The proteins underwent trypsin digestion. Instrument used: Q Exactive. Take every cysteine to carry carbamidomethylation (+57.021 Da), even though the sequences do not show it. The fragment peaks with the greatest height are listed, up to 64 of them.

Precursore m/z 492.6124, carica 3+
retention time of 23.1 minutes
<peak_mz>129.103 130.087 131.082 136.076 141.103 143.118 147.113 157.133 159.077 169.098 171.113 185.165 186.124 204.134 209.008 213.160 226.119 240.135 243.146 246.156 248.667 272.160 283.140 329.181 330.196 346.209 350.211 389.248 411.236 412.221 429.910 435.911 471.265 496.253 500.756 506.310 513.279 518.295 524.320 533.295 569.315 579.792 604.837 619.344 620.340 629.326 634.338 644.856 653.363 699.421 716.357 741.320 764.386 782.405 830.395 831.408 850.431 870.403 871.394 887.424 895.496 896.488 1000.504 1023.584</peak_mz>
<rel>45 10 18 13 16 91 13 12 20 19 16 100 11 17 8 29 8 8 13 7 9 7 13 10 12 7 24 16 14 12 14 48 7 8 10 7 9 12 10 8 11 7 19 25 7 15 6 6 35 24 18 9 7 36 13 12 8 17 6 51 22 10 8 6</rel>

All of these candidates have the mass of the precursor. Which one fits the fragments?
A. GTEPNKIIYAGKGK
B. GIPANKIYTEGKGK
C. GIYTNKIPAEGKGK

B, peptide GIPANKIYTEGKGK. Matched fragment ions of the b and y series: 4 for A, 12 for B and 6 for C.

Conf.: 0.99
Ions assigned: y1 = 147.11, y2 = 204.13, y4 = 389.25, y5 = 518.30, y6 = 619.34, y7 = 782.41, y8 = 895.50, y9 = 1023.58, y10++ = 569.32, y11++ = 604.84, y12++ = 653.36, y12+++ = 435.91, b2 = 171.11, y1-H2O = 129.10, y1-NH3 = 130.09, y2-H2O = 186.12, y12-NH3++ = 644.86, a2 = 143.12, int. GKG = 243.15, int. PAN = 283.14, int. PANK = 411.24, int. PANKI = 524.32, immonium Y = 136.08